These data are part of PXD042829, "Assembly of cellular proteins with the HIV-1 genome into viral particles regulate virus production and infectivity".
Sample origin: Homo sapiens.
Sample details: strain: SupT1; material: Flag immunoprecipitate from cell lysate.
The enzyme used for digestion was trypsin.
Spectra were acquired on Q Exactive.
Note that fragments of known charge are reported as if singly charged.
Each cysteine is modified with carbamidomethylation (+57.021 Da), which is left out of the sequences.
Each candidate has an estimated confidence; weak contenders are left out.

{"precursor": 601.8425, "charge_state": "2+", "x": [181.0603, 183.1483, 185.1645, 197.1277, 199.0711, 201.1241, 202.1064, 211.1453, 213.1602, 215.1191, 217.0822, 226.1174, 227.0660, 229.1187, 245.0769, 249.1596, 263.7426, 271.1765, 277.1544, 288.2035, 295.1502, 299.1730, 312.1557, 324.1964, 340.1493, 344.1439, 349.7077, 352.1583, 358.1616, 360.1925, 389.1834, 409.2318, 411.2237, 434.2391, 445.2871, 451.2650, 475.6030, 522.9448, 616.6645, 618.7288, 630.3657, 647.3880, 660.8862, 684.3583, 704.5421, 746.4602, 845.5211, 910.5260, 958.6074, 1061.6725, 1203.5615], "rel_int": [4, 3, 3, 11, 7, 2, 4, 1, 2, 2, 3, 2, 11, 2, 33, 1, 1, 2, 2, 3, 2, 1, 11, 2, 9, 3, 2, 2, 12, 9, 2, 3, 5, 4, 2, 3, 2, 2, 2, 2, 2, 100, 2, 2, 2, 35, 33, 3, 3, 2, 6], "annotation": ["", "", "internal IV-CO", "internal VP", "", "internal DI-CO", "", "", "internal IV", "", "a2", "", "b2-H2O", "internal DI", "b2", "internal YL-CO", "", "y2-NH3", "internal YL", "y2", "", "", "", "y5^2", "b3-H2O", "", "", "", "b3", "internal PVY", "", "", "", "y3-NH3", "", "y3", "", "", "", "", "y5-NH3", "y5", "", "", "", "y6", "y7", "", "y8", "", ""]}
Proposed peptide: EDIVVPVYLR
Estimated confidence: 99%
Modifications: none
Formula: C56H91N13O16
Mass error: -0.2 ppm
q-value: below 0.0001
From protein: Ubiquitin carboxyl-terminal hydrolase 11 (USP11, P51784)
Precursor neutral mass: 1201.670 Da
Order taken from the database: E1-D2, P6-V7, L9-R10